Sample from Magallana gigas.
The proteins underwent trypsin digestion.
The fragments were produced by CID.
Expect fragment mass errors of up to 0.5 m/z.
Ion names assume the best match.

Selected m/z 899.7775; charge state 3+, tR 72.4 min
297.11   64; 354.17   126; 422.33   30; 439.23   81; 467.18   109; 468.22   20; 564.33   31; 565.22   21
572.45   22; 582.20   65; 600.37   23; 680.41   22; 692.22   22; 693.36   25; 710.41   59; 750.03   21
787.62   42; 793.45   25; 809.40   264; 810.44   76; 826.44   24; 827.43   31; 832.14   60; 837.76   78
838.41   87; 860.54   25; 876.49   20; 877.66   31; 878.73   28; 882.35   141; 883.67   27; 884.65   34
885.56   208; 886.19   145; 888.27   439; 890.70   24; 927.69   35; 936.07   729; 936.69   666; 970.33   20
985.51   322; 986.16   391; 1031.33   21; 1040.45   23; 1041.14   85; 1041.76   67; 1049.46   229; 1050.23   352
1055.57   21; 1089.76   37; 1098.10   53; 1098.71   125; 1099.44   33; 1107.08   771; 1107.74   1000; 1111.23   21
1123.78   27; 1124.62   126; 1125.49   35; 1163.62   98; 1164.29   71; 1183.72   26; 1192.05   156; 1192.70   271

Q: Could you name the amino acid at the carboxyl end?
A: Lysine, K.

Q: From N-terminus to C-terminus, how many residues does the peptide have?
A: Its length is 23 residues.

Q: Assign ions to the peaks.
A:
y18^2+ 1107.08
y15^2+ 936.07
y16^2+ 985.51
b8-H2O 809.40
y17^2+ 1049.46
y14^2+ 885.56
y20^2+ 1192.05
b11 1124.62
b4-H2O 354.17
b5-H2O 467.18
y19^2+ 1163.62
y3 439.23
b6-H2O 582.20
b3-H2O 297.11
b7-H2O 710.41
y12^2+ 787.62
b8 827.43
b6 600.37

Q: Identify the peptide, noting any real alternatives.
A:
1. EGQGLDQVTPVTISEWSQFRYEK	near certain, 99%

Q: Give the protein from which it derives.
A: Neuroglian (A0A8W8M0R5), residues 844 to 866; number of other genes with the same peptide: 3.